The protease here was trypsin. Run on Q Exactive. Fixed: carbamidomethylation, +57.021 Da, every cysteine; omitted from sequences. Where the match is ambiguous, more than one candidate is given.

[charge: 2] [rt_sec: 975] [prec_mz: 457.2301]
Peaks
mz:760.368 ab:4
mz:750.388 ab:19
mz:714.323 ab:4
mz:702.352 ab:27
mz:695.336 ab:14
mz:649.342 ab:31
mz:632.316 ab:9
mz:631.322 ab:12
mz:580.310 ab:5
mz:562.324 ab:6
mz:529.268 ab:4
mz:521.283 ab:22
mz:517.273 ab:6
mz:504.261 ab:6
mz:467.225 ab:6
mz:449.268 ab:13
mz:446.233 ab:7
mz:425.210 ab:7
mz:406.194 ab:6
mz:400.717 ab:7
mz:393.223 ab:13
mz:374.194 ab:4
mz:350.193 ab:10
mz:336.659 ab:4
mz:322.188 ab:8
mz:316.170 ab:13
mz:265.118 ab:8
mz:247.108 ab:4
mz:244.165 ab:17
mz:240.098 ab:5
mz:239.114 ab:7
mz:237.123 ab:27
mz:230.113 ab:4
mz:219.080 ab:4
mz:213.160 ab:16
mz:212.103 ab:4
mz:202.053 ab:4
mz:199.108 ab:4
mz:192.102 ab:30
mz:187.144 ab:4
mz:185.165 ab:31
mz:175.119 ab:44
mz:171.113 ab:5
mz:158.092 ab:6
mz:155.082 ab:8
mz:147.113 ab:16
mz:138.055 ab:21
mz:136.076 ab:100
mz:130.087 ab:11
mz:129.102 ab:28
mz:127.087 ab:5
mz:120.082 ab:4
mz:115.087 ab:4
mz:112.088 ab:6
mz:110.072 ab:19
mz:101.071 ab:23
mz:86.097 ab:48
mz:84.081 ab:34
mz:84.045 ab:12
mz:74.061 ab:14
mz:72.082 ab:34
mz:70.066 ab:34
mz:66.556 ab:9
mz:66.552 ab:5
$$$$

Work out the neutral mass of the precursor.
Computed: 912.446 Da. Method: (m/z − 1.00728) × 2.

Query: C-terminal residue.
Residue: arginine (R).

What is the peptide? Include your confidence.
1. YTQQAFR: 99%

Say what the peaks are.
74.061 [imm T]; 84.045 [imm Q-NH3]; 101.071 [imm Q]; 112.088 [imm R-NH3]; 120.082 [imm F]; 136.076 [imm Y]; 158.092 [y1-NH3]; 175.119 [y1]; 237.123 [a2]; 247.108 [b2-H2O]; 265.118 [b2]; 322.188 [y2]; 393.223 [y3]; 504.261 [y4-NH3]; 521.283 [y4]; 632.316 [y5-NH3]; 649.342 [y5]; 750.388 [y6]

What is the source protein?
Class I glutamine amidotransferase family protein (MXAN_3825, Q1D5R6), residues 156 to 162.

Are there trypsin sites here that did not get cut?
None were missed.

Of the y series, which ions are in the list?
y1, y2, y3, y4, y5 and y6.

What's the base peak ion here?
m/z 136.076 represents imm Y, namely the immonium ion of tyrosine.